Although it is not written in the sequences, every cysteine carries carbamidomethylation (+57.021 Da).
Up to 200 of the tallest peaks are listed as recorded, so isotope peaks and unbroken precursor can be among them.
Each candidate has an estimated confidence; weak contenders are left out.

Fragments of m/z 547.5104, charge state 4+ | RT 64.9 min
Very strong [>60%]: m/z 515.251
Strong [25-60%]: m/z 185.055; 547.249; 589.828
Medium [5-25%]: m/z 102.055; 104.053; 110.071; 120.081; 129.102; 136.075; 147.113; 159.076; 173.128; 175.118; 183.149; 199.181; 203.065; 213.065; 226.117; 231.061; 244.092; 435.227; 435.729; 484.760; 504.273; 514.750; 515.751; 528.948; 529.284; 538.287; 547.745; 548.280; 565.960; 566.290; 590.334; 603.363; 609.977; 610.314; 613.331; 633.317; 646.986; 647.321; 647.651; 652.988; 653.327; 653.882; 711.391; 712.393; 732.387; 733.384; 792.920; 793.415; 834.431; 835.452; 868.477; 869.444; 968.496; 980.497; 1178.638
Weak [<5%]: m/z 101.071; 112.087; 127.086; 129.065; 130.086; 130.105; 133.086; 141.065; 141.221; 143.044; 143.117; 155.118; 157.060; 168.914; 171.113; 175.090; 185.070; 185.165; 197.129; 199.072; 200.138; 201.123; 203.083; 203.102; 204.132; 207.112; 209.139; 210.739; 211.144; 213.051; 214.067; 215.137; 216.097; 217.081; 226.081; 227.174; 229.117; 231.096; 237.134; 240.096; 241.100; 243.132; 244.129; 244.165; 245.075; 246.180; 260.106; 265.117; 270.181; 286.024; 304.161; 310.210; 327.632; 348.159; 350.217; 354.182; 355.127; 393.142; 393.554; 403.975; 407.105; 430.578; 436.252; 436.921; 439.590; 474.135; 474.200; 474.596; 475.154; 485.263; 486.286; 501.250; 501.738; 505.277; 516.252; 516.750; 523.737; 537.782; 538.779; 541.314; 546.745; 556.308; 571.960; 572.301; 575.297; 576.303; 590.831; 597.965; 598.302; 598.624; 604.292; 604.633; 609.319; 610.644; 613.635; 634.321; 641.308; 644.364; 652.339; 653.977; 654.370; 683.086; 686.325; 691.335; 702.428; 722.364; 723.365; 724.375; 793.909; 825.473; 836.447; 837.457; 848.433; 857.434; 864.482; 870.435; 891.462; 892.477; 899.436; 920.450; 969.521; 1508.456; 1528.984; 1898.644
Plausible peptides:
#1 DDENEYDKPIVHVESIER, secure
Modifications: none; Formula: C93H143N25O36; Theoretical neutral mass: 2186.0128 Da; Precursor error: -0.1 ppm; Share of listed intensity explained: 33%; Cleavages seen: 15 of 17; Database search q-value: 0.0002; From protein: Low-temperature-induced 65 kDa protein (AXG93_1921s1000, A0A176WLX3); Organism: Marchantia polymorpha; Measured neutral mass: 2186.012 Da; Order not fixed by the main ion series: P9-I10, S15-I16
Fragment assignments:
mz,ion
102.06,imm E
110.07,imm H
112.09,imm R-NH3
136.08,imm Y
175.12,y1
203.07,a2
213.05,b2-H2O
231.06,b2
244.13,y4-NH3(2+)
304.16,y2
310.21,internal-PIV
350.22,internal-IVH
393.55,y10(3+)
435.23,y7(2+)
435.73,y7(2+) isotope
436.25,y11(3+)
474.60,y12(3+)
484.76,y8(2+)
485.26,y8(2+) isotope
504.27,y4
505.28,y4 isotope
528.95,y13(3+)
529.28,y13(3+) isotope
571.96,y14(3+)
589.83,y10(2+)
590.33,y10(2+) isotope
590.83,y10(2+) 2nd isotope
609.98,y15(3+)
610.31,y15(3+) isotope
610.64,y15(3+) 2nd isotope
633.32,y5
634.32,y5 isotope
652.99,y16(3+)
653.33,y16(3+) isotope
691.34,y17(3+)
711.39,y12(2+)
732.39,y6
733.38,y6 isotope
792.92,y13(2+)
793.42,y13(2+) isotope
848.43,y14-H2O(2+)
857.43,y14(2+)
869.44,y7
1178.64,y10

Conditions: The sample originates from Marchantia polymorpha. Sample details: run type: fraction series; material: thallus with rhizoids; pooled conditions: Tak-1, Tak-2, Mpfer-1, Mpmri-1; extract: strong cation exchange fractionation; fraction: SCX fraction 6. Proteolytic enzyme: trypsin. The fragmentation method was HCD, and the measurements were made on Q Exactive Plus.